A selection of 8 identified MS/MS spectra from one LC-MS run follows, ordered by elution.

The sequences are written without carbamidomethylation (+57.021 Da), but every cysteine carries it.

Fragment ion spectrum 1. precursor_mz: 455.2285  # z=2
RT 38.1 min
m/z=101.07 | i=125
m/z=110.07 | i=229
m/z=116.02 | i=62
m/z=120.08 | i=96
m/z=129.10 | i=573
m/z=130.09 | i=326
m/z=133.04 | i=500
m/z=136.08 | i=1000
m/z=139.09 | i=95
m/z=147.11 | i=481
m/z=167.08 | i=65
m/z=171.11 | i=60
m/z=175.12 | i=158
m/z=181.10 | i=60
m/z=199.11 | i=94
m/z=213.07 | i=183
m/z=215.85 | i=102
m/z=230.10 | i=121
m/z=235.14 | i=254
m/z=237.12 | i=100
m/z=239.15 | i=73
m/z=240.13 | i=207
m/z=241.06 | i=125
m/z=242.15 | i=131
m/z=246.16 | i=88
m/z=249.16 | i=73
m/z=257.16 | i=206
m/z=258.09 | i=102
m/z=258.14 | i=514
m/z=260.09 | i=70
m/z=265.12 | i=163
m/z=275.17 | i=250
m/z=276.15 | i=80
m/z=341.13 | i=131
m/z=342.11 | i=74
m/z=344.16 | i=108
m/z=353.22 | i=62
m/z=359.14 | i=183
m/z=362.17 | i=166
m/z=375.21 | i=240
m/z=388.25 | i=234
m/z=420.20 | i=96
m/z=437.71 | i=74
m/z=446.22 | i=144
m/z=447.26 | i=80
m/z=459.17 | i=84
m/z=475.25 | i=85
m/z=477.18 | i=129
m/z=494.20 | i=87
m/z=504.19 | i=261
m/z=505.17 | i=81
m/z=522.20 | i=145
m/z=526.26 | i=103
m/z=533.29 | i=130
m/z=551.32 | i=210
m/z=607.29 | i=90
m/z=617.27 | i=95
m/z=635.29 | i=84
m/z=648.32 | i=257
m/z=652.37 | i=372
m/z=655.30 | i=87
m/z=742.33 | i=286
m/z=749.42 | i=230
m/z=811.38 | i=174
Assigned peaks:
101.07,immonium Q
129.10,y1-18
130.09,y1-17
133.04,a1
136.08,immonium Y
147.11,y1
171.11,int PT-28
181.10,int PT-18
199.11,int PT
230.10,a2
237.12,int TY-28
242.15,int IQ
257.16,y2-18
258.09,b2
258.14,y2-17
265.12,int TY
275.17,y2
341.13,b3-18
344.16,int PTY-18
359.14,b3
362.17,int PTY
375.21,y6^2
388.25,y3
446.22,prec-18^2
475.25,int PTYI
494.20,a4
504.19,b4-18
522.20,b4
551.32,y4
607.29,a5
617.27,b5-18
635.29,b5
652.37,y5
749.42,y6
Matches:
  CPTYIQK, almost certain, 99%
Backbone bonds with an ion: 6 of 6; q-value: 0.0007

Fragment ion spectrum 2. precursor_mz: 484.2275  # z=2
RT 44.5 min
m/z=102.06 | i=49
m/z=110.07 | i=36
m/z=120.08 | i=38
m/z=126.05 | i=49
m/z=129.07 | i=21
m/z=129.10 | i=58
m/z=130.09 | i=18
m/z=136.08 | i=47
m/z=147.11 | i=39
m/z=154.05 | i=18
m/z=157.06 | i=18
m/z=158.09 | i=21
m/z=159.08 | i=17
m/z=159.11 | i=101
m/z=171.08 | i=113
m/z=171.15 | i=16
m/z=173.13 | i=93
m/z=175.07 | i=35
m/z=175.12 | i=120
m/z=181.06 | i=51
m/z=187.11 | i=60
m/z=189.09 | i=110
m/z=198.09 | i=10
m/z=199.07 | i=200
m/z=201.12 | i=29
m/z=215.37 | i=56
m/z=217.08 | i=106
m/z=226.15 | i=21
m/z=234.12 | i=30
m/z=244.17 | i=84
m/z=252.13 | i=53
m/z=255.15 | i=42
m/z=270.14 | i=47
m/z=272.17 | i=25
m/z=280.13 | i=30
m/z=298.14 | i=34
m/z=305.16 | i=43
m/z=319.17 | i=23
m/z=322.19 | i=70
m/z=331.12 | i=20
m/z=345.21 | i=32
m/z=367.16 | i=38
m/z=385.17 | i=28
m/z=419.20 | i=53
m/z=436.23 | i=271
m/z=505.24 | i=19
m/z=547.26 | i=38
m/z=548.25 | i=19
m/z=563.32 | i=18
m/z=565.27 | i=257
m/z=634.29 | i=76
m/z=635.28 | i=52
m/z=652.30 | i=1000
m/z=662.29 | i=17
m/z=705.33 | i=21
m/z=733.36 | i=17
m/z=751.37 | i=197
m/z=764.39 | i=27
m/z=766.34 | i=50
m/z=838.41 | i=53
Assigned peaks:
102.06,a1
120.08,immonium F
158.09,y1-17
159.11,int SV-28
175.12,y1
187.11,int SV
189.09,a2
199.07,b2-18
217.08,b2
298.14,b3-18
305.16,y2-17
322.19,y2
331.12,int SEN
385.17,b4-18
419.20,y3-17
436.23,y3
547.26,y4-18
548.25,y4-17
565.27,y4
634.29,y5-18
635.28,y5-17
652.30,y5
733.36,y6-18
751.37,y6
838.41,y7
Matches:
  ESVSENFR, almost certain, 99%
Backbone bonds with an ion: 7 of 7; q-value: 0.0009

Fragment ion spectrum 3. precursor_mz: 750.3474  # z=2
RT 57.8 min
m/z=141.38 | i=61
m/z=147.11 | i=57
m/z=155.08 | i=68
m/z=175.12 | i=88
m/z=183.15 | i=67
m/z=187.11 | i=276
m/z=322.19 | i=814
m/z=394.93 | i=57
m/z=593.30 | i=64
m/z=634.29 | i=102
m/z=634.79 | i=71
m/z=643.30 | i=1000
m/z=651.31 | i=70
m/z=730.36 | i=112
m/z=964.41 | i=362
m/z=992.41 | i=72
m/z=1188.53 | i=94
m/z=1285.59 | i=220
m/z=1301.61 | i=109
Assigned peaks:
155.08,int PG
175.12,y1
187.11,a2
322.19,y2
593.30,y5
634.29,y12-18^2
634.79,y12-17^2
643.30,y12^2
730.36,y6
1188.53,y11
1285.59,y12
Matches:
  DVPGTGNEHVGDFR, highly likely, 90%
Backbone bonds with an ion: 6 of 13; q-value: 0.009

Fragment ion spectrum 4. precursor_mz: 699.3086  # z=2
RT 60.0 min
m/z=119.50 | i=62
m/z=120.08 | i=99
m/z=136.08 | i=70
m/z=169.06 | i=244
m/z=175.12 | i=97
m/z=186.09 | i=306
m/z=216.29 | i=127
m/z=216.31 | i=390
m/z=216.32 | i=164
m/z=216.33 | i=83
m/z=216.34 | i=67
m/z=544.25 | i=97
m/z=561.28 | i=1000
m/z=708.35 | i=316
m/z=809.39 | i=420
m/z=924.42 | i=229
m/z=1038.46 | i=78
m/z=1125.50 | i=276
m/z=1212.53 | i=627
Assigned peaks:
120.08,immonium F
169.06,b2-17
175.12,y1
186.09,b2
544.25,y5-17
561.28,y5
708.35,y6
809.39,y7
924.42,y8
1038.46,y9
1125.50,y10
1212.53,y11
Matches:
  GQSSNDTFPTGMR, almost certain, 99%
Backbone bonds with an ion: 8 of 12; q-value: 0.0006

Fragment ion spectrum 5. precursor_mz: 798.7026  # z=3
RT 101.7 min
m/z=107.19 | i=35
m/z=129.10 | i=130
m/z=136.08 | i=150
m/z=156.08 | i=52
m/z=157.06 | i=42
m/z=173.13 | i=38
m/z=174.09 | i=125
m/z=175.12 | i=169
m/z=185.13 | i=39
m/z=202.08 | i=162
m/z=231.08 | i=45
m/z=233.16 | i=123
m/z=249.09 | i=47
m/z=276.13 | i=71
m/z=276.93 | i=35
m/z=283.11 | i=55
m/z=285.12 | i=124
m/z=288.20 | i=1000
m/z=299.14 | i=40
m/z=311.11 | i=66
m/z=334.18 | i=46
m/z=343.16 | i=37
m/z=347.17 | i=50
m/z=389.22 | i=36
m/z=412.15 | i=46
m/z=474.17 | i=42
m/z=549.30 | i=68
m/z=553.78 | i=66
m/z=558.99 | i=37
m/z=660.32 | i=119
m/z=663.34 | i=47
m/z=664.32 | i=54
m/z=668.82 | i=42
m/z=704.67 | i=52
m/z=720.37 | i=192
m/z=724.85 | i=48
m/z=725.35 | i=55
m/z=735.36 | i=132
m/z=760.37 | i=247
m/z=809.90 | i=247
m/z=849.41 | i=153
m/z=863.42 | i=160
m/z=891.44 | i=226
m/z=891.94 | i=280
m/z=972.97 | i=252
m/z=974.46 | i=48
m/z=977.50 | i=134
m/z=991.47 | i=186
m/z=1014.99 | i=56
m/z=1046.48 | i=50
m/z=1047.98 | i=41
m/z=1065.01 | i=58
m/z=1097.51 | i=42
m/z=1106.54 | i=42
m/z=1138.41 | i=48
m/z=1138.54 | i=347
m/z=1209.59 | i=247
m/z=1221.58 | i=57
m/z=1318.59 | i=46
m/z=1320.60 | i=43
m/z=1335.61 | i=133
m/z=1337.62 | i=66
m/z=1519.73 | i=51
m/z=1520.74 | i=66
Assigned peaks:
136.08,immonium Y
174.09,a2
175.12,y1
185.13,int AL
202.08,b2
231.08,int TM[+15.9949]-18
249.09,int TM[+15.9949]
283.11,int M[+15.9949]Y-28
285.12,b3-18
288.20,y2
311.11,int M[+15.9949]Y
334.18,int YVA
343.16,int LND
412.15,int TM[+15.9949]Y
474.17,int M[+15.9949]YY
553.78,y9^2
663.34,y5
720.37,y6
724.85,y12^2
725.35,y12^2 13C
760.37,y13^2
809.90,y14^2
849.41,y7
891.44,y15^2
891.94,y15^2 13C
972.97,y16^2
977.50,y8
1046.48,y17^2
1106.54,y9
1221.58,y10
1318.59,y11-17
1335.61,y11
1519.73,y13
1520.74,y13 13C
Matches:
  NSTM[+15.9949]YYVALNDEKEGPYDIR, almost certain, 99%
Backbone bonds with an ion: 16 of 19; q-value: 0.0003

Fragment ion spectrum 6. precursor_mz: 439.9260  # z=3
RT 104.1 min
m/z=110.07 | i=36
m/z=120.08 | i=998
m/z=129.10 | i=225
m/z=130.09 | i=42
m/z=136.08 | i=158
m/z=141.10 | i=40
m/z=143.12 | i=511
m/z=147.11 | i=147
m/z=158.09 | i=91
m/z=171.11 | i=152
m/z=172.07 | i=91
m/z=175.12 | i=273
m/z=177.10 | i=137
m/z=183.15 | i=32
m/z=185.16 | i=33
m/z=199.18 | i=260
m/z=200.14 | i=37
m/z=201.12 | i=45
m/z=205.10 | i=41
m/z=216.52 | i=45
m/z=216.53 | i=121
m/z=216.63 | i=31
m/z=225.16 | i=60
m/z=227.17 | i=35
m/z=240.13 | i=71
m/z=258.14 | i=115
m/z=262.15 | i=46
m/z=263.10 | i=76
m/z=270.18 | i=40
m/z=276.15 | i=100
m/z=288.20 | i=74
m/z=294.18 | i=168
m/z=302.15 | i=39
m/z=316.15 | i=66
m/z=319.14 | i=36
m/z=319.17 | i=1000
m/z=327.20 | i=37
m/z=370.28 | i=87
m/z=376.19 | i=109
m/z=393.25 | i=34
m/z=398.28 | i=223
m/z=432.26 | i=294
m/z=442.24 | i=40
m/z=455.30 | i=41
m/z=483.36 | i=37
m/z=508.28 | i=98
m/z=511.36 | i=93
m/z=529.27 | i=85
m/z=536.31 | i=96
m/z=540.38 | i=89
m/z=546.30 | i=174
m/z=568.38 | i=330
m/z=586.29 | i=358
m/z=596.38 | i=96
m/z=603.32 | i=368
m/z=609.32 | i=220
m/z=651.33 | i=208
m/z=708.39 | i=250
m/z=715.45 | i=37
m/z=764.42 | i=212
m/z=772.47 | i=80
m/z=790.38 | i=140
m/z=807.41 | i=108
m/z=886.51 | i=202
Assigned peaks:
120.08,immonium F
141.10,b3-18^2
143.12,int LG-28
158.09,y1-17
171.11,int LG
172.07,int GN
175.12,y1
177.10,int GF-28
205.10,int GF
216.63,y4^2
225.16,b2-17
240.13,int IGS-18
258.14,int IGS
262.15,y2
270.18,int LGV
302.15,y3-17
319.14,int FGN
319.17,y3
327.20,int GVIG
370.28,a4
398.28,b4
432.26,y4
483.36,a5
511.36,b5
529.27,y5-17
540.38,a6
546.30,y5
568.38,b6
586.29,y6-17
603.32,y6
715.45,b7
772.47,b8
790.38,y8-17
807.41,y8
886.51,b9
Matches:
  KLGVIGFGNIGSR, almost certain, 99%
Backbone bonds with an ion: 9 of 12; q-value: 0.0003

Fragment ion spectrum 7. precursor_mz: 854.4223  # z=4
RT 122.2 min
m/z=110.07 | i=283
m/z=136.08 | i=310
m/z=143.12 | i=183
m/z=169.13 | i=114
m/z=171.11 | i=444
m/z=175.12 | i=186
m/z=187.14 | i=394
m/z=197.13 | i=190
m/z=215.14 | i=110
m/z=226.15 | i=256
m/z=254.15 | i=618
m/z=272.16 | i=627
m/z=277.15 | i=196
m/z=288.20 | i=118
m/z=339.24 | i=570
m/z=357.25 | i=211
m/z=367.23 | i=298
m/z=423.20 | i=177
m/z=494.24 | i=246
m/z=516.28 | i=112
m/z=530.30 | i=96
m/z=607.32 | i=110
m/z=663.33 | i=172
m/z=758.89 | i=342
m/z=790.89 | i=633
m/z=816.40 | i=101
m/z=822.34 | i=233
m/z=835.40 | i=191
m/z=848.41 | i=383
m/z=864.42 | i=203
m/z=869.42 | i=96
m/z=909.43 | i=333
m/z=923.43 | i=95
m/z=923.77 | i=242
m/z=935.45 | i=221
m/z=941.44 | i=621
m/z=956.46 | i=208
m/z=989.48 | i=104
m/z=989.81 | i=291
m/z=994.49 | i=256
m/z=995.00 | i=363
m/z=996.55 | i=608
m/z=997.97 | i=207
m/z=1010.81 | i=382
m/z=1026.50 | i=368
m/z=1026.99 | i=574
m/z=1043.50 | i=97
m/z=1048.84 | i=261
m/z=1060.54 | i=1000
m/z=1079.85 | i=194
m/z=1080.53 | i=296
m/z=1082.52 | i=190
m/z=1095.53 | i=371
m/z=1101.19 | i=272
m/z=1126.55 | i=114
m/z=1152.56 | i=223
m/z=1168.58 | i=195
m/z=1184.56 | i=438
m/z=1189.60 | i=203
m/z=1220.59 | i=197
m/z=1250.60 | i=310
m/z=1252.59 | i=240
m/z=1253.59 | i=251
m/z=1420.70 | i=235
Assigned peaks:
110.07,immonium H
136.08,immonium Y
143.12,a2
169.13,int PV-28
171.11,b2
175.12,y1
187.14,int TI-28
197.13,int PV
215.14,int TI
254.15,b3-18
272.16,b3
277.15,int IY
367.23,b4-18
423.20,y3
494.24,y4
530.30,b5-18
607.32,y5
663.33,y11^2
758.89,y14-64^2
790.89,y14^2
816.40,y15-64^2
835.40,y23^3
848.41,y15^2
864.42,y7
923.43,y25^3
923.77,y25^3 13C
941.44,y17^2
956.46,y26^3
994.49,y19-64^2
995.00,y19-64^2 13C
996.55,y9-64
997.97,y18^2
1010.81,y27^3
1026.50,y19^2
1026.99,y19^2 13C
1043.50,y9-17
1060.54,y9
1101.19,y30^3
1126.55,y21^2
1220.59,y23-64^2
1250.60,b11
1252.59,y23^2
1420.70,b13
Matches:
  IGTIYVYTHDSIGLGEDGPTHQPVEQLATM[+15.9949]R, almost certain, 99%
Backbone bonds with an ion: 21 of 30; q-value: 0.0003

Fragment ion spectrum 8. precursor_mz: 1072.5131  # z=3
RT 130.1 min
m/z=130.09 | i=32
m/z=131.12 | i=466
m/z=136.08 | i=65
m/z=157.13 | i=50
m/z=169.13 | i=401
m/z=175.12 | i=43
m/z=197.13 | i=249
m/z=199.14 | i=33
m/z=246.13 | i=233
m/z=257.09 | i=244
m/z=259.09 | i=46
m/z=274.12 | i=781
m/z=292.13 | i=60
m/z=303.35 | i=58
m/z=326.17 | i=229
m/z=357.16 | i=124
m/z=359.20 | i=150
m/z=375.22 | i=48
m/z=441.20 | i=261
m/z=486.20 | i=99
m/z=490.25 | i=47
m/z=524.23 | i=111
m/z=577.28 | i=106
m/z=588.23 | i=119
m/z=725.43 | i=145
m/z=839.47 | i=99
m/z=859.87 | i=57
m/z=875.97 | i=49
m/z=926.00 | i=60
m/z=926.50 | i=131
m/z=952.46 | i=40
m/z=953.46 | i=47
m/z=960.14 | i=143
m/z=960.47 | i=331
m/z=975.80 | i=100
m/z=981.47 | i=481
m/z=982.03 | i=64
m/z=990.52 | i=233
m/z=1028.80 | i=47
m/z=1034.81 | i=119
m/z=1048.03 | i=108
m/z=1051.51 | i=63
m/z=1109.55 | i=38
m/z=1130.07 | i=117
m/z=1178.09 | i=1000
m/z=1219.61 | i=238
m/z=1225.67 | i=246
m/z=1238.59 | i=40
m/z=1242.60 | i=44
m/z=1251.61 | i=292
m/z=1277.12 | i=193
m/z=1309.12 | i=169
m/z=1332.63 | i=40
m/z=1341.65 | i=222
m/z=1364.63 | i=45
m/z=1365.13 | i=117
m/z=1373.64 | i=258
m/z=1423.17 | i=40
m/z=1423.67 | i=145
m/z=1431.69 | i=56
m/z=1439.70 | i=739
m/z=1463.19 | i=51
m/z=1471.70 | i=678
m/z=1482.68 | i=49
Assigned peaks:
136.08,immonium Y
169.13,int PV-28
175.12,y1
197.13,int PV
246.13,a2
274.12,b2
326.17,int PVE
357.16,int CPV
359.20,y3
441.20,int PVED
486.20,int CPVE
588.23,int PVEDM[+15.9949]
725.43,y7
839.47,y8
926.00,y17^2
926.50,y17^2 13C
981.47,y26^3
990.52,y18^2
1034.81,y27^3
1048.03,y19^2
1178.09,y21^2
1219.61,y22-64^2
1225.67,y11
1242.60,y22-18^2
1251.61,y22^2
1277.12,y23-64^2
1309.12,y23^2
1341.65,y24-64^2
1364.63,y24-18^2
1365.13,y24-17^2
1373.64,y24^2
1423.17,y25^2
1439.70,y26-64^2
1463.19,y26-17^2
1471.70,y26^2
Matches:
  ICPVEDM[+15.9949]PYDETGRPVDICLNPLGVPSR, almost certain, 99%
Backbone bonds with an ion: 15 of 27; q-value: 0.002

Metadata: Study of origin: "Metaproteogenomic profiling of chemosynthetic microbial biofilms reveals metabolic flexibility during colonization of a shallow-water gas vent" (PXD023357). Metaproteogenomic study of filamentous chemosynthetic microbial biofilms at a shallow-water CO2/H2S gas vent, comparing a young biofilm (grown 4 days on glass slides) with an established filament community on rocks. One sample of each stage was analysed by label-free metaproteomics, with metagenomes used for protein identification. Recorded for this sample: organism: microbial mat metagenome (Epsilon- and Gammaproteobacteria); material: filamentous microbial biofilm; setting: shallow-water marine gas vent, about 3 m depth; extract: total protein, Laemmli buffer and urea, in-gel trypsin digest; method: label-free nanoLC-MS/MS, C18, Q Exactive HF, data-dependent acquisition. Digestion: trypsin.